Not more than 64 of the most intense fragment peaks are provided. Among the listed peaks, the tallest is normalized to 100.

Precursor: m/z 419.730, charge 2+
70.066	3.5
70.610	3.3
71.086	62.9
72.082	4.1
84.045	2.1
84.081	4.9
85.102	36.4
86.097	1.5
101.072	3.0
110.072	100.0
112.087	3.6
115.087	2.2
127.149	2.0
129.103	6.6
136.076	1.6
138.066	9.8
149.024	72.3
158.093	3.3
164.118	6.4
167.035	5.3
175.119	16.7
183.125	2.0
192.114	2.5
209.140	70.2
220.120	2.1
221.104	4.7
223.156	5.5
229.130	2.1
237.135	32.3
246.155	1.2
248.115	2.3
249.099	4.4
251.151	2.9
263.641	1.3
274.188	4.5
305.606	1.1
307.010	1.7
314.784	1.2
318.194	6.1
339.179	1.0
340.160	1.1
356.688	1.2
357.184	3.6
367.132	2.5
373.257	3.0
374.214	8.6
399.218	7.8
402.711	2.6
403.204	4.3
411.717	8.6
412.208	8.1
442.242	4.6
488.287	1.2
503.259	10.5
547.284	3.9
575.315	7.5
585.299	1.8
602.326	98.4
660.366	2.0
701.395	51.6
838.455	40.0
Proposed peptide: HVVEQAR 99%
Theoretical neutral mass: 837.4457 Da | Cleavages seen: 6 of 6 | Residues whose order the peaks leave open: none
Annotation:
72.082  imm. V
84.045  imm. E-H2O
101.072  imm. Q
110.072  imm. H
112.087  imm. R-NH3
158.093  y1-NH3
175.119  y1
209.140  a2
229.130  y2-NH3
237.135  b2
246.155  y2
318.194  b3-H2O
374.214  y3
503.259  y4
585.299  y5-NH3
602.326  y5
701.395  y6
838.455  precursor

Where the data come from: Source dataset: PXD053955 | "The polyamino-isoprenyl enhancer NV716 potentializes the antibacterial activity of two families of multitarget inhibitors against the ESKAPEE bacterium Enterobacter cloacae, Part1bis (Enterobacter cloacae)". In terms of species, the sample is from Enterobacter cloacae. Conditions of this sample: strain: ATCC 23355; material: cell lysate; extract: streptavidin enrichment of click-labelled proteins. Proteins were proteolysed with trypsin. The measurements were made on Q Exactive Plus. The peak lists were processed by MaxQuant, which moves fragments of known charge to their 1+ m/z.